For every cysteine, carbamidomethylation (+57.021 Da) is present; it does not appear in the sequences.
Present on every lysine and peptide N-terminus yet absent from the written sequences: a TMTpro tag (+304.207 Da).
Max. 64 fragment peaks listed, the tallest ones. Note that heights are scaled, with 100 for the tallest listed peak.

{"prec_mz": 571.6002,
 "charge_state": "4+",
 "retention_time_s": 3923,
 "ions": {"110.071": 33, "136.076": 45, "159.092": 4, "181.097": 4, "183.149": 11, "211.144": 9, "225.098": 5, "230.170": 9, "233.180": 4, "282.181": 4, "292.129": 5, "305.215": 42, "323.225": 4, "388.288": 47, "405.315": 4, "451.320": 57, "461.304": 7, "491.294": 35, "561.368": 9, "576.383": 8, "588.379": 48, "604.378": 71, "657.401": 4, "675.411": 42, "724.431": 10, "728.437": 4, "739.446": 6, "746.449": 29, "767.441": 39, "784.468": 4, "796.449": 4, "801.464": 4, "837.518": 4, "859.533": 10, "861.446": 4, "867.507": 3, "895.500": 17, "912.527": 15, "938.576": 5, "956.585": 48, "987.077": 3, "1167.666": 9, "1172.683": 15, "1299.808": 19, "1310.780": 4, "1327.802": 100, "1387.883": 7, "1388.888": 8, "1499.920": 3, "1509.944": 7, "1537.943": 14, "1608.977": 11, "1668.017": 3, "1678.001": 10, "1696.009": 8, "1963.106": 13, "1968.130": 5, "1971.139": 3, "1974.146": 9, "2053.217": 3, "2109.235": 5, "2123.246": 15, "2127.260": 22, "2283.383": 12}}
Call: WLYQKPLASHK (almost certain)
Mods: only the fixed ones
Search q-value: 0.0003
Precursor neutral mass: 2282.372 Da
Residues whose order the peaks leave open: none
Labelled peaks:
| m/z | ion |
|---|---|
| 1327.802 | b5 |
| 604.378 | b2 |
| 451.320 | y1 |
| 956.585 | y6 |
| 588.379 | y2 |
| 136.076 | imm. Y |
| 675.411 | y3 |
| 305.215 | whole tag |
| 767.441 | b3 |
| 491.294 | b1 |
| 110.071 | imm. H |
| 746.449 | y4 |
| 1299.808 | a5 |
| 895.500 | b4 |
| 1537.943 | b7 |
| 2283.383 | p |
| 1608.977 | b8 |
| 183.149 | PL-CO internal |
| 859.533 | y5 |
| 724.431 | YQK internal |
| 1678.001 | b9-H2O |
| 211.144 | PL internal |
| 561.368 | QK internal |
| 576.383 | a2 |
| 1388.888 | y7 |
| 1696.009 | b9 |
| 1509.944 | a7 |
| 739.446 | a3 |
| 292.129 | YQ internal |
| 225.098 | SH internal |
| 938.576 | y6-H2O |
| 1310.780 | b5-NH3 |
| 282.181 | PLA internal |
| 159.092 | imm. W |
| 837.518 | LYQK internal |
| 728.437 | y4-H2O |
| 657.401 | y3-H2O |
| 1499.920 | y8-NH3 |
| 867.507 | a4 |
| 1668.017 | a9 |

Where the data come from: The origin of the sample is Rattus norvegicus. Sample conditions: material: hippocampus; time: young adult (8 weeks old at start); tmt mix: ethanol gavage and water gavage rats; fraction: 4. The proteins had been digested by trypsin. Run on Q Exactive HF.